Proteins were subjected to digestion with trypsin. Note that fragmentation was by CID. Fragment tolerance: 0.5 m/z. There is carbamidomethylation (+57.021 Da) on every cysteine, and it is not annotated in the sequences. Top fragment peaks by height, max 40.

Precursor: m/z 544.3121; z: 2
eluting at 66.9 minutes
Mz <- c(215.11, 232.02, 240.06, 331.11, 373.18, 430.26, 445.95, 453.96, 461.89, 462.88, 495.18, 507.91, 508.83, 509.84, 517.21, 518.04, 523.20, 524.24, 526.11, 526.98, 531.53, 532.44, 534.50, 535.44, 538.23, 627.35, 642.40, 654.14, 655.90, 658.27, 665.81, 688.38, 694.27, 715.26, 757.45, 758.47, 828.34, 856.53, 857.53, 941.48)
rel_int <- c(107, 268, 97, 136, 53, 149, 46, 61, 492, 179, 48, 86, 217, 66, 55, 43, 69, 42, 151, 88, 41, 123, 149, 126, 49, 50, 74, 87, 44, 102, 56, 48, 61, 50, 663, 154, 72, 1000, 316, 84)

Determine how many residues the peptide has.
Residue count: 10.

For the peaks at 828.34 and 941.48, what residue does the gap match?
The distance between the peaks is 113.14, which fits the residue mass of leucine or isoleucine (L/I), 113.08.

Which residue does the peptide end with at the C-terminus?
K, that is, lysine.

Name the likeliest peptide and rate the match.
ACVDVLGLLK
Est. probability: 99%

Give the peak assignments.
y3 +LLK at 373.18, y4 +G at 430.26, y6 +VL at 642.40, y7 +D at 757.45, y8 +V at 856.53, y9 2+ +C at 508.83, b2 +AC at 232.02, b3 +V at 331.11, b6 +DVL at 658.27, b7 +G at 715.26, b8 +L at 828.34, b9 +L at 941.48, a5 at 517.21, y7 isotope at 758.47, y8 isotope at 857.53

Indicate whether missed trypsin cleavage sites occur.
There are none.

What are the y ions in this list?
y3, y4, y6, y7, y8 and y9.

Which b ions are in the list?
b2, b3, b6, b7, b8 and b9.